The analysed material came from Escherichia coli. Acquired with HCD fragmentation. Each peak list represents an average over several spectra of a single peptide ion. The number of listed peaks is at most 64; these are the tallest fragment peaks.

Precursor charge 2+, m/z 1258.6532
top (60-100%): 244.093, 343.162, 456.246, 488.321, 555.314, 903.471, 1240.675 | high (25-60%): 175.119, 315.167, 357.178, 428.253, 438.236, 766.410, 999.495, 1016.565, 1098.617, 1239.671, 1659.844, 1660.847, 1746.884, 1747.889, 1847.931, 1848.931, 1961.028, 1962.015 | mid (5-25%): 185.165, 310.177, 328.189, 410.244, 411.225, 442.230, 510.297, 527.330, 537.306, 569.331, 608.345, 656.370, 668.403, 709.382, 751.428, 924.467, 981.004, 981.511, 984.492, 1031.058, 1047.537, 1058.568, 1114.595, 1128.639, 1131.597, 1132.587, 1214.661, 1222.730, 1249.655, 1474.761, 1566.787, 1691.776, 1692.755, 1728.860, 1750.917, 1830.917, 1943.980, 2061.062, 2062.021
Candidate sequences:
#1 GADVLVLTSGQTDN(deam)KIHGTANIYK	highly likely, 95%
Modified residues: deamidation on N14
Chemical formula: C109H178N30O38
Monoisotopic mass: 2515.2918 Da
Explained intensity: 56%
Backbone bonds with an ion: 15 of 23
Organism: Escherichia coli
Assignments: 456.246 (b5), 343.162 (b4), 903.471 (y8), 555.314 (b6), 244.093 (b3), 1848.931 (y17), 1962.015 (y18), 315.167 (a4), 766.410 (y7), 1747.889 (y16), 428.253 (a5), 1660.847 (y15), 1016.565 (y9), 438.236 (b5-H2O), 2061.062 (y19), 537.306 (y4), 981.511 (y18(2+)), 310.177 (y2), 1249.655 (prec-H2O(2+)), 527.330 (a6), 668.403 (b7), 328.189 (int DVL), 1830.917 (y17-H2O), 1943.980 (y18-H2O), 1128.639 (y21-NH3(2+)), 1750.917 (b17), 1047.537 (b21(2+)), 1031.058 (y19(2+)), 608.345 (y5), 751.428 (b8-H2O), 709.382 (y6)